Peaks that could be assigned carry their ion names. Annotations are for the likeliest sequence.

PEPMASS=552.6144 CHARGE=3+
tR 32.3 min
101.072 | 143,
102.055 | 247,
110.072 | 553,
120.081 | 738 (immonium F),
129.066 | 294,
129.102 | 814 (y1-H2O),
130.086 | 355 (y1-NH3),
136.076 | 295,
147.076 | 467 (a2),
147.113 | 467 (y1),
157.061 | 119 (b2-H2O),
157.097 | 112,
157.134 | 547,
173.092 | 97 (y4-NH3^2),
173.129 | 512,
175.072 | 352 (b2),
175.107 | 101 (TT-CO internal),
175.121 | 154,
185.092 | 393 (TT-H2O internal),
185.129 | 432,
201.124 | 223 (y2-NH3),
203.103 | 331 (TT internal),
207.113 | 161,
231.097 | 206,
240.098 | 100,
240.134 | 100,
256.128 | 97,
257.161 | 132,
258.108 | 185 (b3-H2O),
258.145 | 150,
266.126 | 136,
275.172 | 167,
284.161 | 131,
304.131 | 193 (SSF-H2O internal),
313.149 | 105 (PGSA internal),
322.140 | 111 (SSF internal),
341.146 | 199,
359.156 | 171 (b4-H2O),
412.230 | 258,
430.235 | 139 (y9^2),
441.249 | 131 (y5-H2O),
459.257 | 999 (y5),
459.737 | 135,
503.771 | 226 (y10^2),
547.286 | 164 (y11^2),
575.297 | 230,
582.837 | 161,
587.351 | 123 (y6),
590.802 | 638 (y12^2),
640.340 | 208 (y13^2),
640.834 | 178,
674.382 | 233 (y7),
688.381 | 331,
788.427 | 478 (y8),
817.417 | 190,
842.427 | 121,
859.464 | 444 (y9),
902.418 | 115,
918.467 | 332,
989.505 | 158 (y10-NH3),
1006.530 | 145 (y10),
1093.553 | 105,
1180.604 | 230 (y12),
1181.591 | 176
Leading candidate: SSTTVSSFANSKPGSAK 98%
Modified residues: none
Error: +3.1 ppm
Share of listed intensity explained: 57%
Protein's organism: Homo sapiens
Likely also present: LATELYHQK (2+), giving b2 185.129, y2 275.172, y3 412.230, y4 575.297, y5 688.381, y6 817.417, y7 918.467

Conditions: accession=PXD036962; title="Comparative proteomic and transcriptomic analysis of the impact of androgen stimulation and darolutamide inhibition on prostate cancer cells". Sample organism: Homo sapiens. Conditions of this sample: strain: VCaP; material: prostate cancer cell line. Digested with trypsin. The instrument in this experiment was Q Exactive Plus; ions were fragmented by HCD.